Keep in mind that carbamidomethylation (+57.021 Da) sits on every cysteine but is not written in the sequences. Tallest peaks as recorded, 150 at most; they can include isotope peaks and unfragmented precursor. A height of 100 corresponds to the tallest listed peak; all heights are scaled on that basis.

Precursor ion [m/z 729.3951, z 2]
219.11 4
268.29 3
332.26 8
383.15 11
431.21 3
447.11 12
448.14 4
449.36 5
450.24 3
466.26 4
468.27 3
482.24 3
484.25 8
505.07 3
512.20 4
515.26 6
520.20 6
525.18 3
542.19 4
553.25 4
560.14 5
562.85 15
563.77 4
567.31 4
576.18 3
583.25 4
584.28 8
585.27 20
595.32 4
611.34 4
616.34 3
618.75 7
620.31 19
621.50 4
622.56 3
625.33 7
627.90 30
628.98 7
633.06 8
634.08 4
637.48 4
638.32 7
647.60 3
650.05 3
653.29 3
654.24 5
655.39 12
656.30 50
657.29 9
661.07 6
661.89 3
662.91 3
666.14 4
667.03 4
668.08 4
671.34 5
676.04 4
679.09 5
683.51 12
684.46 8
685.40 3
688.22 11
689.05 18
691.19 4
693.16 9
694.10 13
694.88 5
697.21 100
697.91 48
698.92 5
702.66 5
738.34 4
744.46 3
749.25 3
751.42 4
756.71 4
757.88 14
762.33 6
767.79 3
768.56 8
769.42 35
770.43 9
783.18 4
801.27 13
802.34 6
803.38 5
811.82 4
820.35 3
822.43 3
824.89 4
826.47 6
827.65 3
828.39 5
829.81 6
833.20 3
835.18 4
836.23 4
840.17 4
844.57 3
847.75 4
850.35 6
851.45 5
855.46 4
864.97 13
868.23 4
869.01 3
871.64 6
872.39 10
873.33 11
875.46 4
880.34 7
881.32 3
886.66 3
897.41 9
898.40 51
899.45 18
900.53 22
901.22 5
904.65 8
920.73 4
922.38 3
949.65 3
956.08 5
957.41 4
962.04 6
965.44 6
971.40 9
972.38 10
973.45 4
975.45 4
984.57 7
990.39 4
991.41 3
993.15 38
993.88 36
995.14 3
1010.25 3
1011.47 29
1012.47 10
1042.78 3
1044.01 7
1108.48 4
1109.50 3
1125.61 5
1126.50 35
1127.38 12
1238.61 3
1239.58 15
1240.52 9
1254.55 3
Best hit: M(ox)ALDIEIATYR(+10)K(+8)
Chance of being right: 0.99
Lower-ranked matches: n/a
Modifications: oxidation on M1, a heavy SILAC label on R11 and a heavy SILAC label on K12; Formula: C51[13C]12H106N10[15N]6O20S; Calculated monoisotopic mass: 1456.7715 Da; Intensity explained: 29%; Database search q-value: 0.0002
Fragment ions: 447.11 b4+; 448.14 b4+ iso1; 484.25 y3+; 542.19 b5-H2O+; 560.14 b5+; 585.27 y4+; 620.31 y10++; 638.32 y5-H2O+; 656.30 y5+; 657.29 y5+ iso1; 769.42 y6+; 770.43 y6+ iso1; 873.33 b8+; 898.40 y7+; 899.45 y7+ iso1; 1011.47 y8+; 1012.47 y8+ iso1; 1108.48 y9-H2O+; 1126.50 y9+; 1127.38 y9+ iso1; 1239.58 y10+; 1240.52 y10+ iso1

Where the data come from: Material from Homo sapiens was analysed. The sample: strain: RPE-1; material: cell lysate; extract: GFP nanotrap immunoprecipitation; silac channels: GFP (light), GFP-SNX3 (medium), GFP-SNX12 (heavy). Enzyme used for proteolysis: trypsin. MS/MS on LTQ Orbitrap Velos, fragmentation by CID. MS2 resolution: low (0.5 m/z tolerance).